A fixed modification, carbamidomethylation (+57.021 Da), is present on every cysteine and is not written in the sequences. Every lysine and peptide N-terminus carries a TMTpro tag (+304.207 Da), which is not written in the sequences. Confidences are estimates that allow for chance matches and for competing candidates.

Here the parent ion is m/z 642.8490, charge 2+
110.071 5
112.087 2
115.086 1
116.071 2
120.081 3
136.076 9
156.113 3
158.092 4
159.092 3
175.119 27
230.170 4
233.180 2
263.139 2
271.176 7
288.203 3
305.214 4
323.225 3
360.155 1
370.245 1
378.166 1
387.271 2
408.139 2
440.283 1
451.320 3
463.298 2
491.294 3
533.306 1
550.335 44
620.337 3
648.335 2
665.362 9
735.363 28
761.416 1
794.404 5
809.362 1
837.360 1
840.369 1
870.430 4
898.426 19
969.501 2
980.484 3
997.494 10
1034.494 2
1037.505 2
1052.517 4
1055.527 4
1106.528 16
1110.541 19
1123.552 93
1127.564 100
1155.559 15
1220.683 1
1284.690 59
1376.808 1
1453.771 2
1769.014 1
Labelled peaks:
| m/z | ion |
|---|---|
| 112.09 | imm. R-NH3 |
| 136.08 | imm. Y |
| 158.09 | y(1)-NH3 |
| 159.09 | imm. W |
| 175.12 | y(1) |
| 271.18 | y(2)-NH3 |
| 288.20 | y(2) |
| 305.21 | tag ion |
| 370.25 | y(3)-NH3 |
| 378.17 | int(DYV) |
| 387.27 | y(3) |
| 408.14 | int(EDY) |
| 463.30 | a(1) |
| 491.29 | b(1) |
| 533.31 | y(4)-NH3 |
| 550.34 | y(4) |
| 620.34 | b(2) |
| 648.34 | y(5)-NH3 |
| 665.36 | y(5) |
| 735.36 | b(3) |
| 794.40 | y(6) |
| 870.43 | a(4) |
| 898.43 | b(4) |
| 969.50 | a(5) |
| 997.49 | b(5) |
| 1284.69 | parent |
Leading candidate: WEDYVLR (near certain, 99%)
Molecular formula: C54[13C]7H90N12[15N]2O16
Precursor mass error: -0.0 ppm
Bond coverage: 6 of 6
Protein's organism: Rattus norvegicus
Residues the ladder does not order: none

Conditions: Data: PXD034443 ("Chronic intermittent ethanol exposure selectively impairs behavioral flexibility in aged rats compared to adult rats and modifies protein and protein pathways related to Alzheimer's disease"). Taxon: Rattus norvegicus. Experimental condition: material: hippocampus; time: aged (70 weeks old at start); tmt mix: ethanol gavage and water gavage rats; fraction: 2. Digestion enzyme: trypsin. MS instrument: Q Exactive HF.